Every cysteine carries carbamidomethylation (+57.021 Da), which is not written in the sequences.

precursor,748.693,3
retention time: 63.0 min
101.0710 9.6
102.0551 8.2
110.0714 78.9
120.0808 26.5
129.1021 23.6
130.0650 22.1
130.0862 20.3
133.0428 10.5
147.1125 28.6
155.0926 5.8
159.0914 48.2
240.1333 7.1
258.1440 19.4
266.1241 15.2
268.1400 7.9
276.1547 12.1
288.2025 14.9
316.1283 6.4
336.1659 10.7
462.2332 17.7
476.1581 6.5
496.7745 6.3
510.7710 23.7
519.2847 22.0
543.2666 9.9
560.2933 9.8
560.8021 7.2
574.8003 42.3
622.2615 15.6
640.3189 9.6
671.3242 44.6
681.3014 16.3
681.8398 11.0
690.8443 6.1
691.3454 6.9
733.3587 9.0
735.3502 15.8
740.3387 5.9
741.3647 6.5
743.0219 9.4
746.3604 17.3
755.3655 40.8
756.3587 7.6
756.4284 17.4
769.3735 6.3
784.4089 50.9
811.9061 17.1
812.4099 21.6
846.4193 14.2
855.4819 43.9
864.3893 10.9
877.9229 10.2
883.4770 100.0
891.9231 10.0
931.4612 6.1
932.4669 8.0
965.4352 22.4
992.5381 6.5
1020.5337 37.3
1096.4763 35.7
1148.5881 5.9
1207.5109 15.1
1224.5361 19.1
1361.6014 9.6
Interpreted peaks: 101.0710 Imm-Q, 102.0551 Imm-E, 110.0714 Imm-H, 120.0808 Imm-F, 129.1021 y1-H2O, 130.0862 y1-NH3, 133.0428 Imm-C(cam), 147.1125 y1, 159.0914 Imm-W, 258.1440 y2-H2O, 266.1241 internal HQ, 268.1400 b2, 276.1547 y2, 316.1283 internal WE, 336.1659 b5++, 462.2332 y3, 476.1581 internal CWE, 510.7710 b8++, 543.2666 b4, 560.2933 internal RFQQ, 574.8003 b9++, 622.2615 y4, 640.3189 b10++, 671.3242 b5, 681.3014 y10++, 681.8398 b11-H2O++, 690.8443 b11++, 691.3454 b11++ isotope, 735.3502 y5, 743.0219 precursor-NH3+++, 746.3604 b12-H2O++, 755.3655 b12++, 784.4089 b6, 811.9061 b13++, 812.4099 b13++ isotope, 855.4819 a7, 864.3893 y6, 883.4770 b7, 891.9231 b14++, 965.4352 y7, 992.5381 a8, 1020.5337 b8, 1096.4763 y8, 1148.5881 b9, 1207.5109 y9-NH3, 1224.5361 y9, 1361.6014 y10
Putative peptide: [Gln->pyro-Glu]-QRFQQLVHQMTELCWEK [near certain]
Modifications: cyclisation to pyroglutamate on the N-terminus
Matched intensity: 85%
Bond coverage: 14 of 16
Protein match: Mitochondrial import inner membrane translocase subunit Tim8 A (TIMM8A, O60220)
Stretches of unproven order: Q1-R2, F3-Q4

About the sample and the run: Sample: Homo sapiens. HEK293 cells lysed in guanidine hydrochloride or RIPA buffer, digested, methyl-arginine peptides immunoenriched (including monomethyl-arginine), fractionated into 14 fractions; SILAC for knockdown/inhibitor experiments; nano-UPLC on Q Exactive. Experimental condition: strain: HEK293; material: cells; extract: total proteome; method: SILAC labelling; fraction: 03. The proteins underwent trypsin digestion. Fragmentation mode: HCD.